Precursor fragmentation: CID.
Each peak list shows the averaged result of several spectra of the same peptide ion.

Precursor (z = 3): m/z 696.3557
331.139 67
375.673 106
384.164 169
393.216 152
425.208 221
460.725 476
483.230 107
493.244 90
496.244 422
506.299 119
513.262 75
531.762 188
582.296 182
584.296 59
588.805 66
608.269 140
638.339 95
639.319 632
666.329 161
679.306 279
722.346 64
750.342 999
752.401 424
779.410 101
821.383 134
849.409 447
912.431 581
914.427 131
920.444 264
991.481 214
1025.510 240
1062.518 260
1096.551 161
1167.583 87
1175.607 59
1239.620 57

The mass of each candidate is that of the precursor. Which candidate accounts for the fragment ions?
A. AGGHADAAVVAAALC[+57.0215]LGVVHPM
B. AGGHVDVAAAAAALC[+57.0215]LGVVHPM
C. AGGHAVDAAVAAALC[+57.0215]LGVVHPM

C

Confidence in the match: 0.99
Fragment assignments:
| m/z | ion |
|---|---|
| 331.139 | internal C[+57.0215]LG |
| 375.673 | b9++ |
| 384.164 | y3 |
| 393.216 | internal GVVH |
| 425.208 | b10++ |
| 460.725 | b11++ |
| 483.230 | y4 |
| 493.244 | b6 |
| 496.244 | b12++ |
| 513.262 | y9++ |
| 531.762 | b13++ |
| 582.296 | y5 |
| 584.296 | y11++ |
| 608.269 | b7 |
| 639.319 | y6 |
| 679.306 | b8 |
| 722.346 | a9 |
| 750.342 | b9 |
| 752.401 | y7 |
| 849.409 | b10 |
| 912.431 | y8 |
| 920.444 | b11 |
| 991.481 | b12 |
| 1025.510 | y9 |
| 1062.518 | b13 |
| 1096.551 | y10 |
| 1167.583 | y11 |
| 1175.607 | b14 |